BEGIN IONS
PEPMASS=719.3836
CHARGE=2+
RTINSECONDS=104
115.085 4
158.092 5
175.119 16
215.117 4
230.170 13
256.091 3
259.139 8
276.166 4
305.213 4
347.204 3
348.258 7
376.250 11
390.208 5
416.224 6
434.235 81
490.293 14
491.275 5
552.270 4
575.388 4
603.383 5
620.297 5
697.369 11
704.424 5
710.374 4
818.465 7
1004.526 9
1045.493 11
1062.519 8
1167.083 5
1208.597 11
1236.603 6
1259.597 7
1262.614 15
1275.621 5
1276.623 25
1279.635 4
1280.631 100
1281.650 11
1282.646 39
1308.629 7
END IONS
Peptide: [TMTpro]-ANITNADSATR (99%)
Formula: C52[13C]7H101N17[15N]2O22; Explained intensity: 43%; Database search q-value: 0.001; Protein match: Stomatin (STOM, P27105); Protein positions: 134-144; Precursor neutral mass: 1436.753 Da; Residues whose order the peaks leave open: A6-D7
Matched peaks:
- 175.119: y1 +R
- 276.166: y2 +T
- 347.204: y3 +A
- 434.235: y4 +S
- 620.297: y6 +AD
- 1062.519: y10
- 376.250: b1 +[TMTpro]-A
- 490.293: b2 +N
- 603.383: b3 +I
- 704.424: b4 +T
- 818.465: b5 +N
- 1004.526: b7 +AD
- 158.092: y1-17
- 259.139: y2-17
- 416.224: y4-18
- 1045.493: y10-17
- 348.258: a1
- 575.388: a3
- 710.374: prec-18(2+)
- 305.213: tag ion

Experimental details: The biological source of the sample is Homo sapiens. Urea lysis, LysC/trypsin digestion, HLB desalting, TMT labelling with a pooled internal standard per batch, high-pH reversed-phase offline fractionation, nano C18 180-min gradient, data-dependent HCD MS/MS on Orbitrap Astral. Sample details: run type: fraction series; material: spinal cord tissue; extract: high-pH reversed-phase peptide fraction; fraction: 57. Digestion protease: trypsin. Instrument: Orbitrap Astral, HCD.